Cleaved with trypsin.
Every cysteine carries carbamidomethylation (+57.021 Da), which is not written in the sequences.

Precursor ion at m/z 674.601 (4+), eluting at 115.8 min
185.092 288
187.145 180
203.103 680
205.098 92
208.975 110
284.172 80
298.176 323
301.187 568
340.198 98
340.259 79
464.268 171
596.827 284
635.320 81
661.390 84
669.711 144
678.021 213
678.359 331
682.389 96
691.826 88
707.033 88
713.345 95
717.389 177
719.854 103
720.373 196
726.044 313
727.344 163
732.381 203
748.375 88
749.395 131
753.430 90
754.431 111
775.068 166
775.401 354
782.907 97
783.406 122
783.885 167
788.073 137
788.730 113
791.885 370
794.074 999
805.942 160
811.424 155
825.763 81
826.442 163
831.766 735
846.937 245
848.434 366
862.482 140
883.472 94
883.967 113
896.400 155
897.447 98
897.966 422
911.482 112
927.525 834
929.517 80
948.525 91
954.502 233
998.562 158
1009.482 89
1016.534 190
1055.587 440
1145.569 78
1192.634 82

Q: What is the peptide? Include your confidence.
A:
* TTIGFGSPNKAGTN[+0.9840]GVHGAPLGEVERK [probable, 95%]

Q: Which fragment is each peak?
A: y24+++ (794.074) | y8+ (927.525) | y25+++ (831.766) | b2+ (203.103) | y10+ (1055.587) | y23+++ iso1 (775.401) | y20+++ iso1 (678.359) | b3-H2O+ (298.176) | y22+++ (726.044) | b2-H2O+ (185.092) | y11++ (596.827) | y17++ (846.937) | y20+++ (678.021) | y14++ (732.381) | y20++ (1016.534) | y6+ (717.389) | y8++ (464.268) | y23+++ (775.068) | y9+ (998.562) | y16++ (811.424) | y15++ iso1 (783.406) | int PNK (340.198) | y15++ (782.907) | int GF (205.098) | y21+++ (707.033) | y11+ (1192.634)

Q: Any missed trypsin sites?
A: The count is 2, after K10 and R26.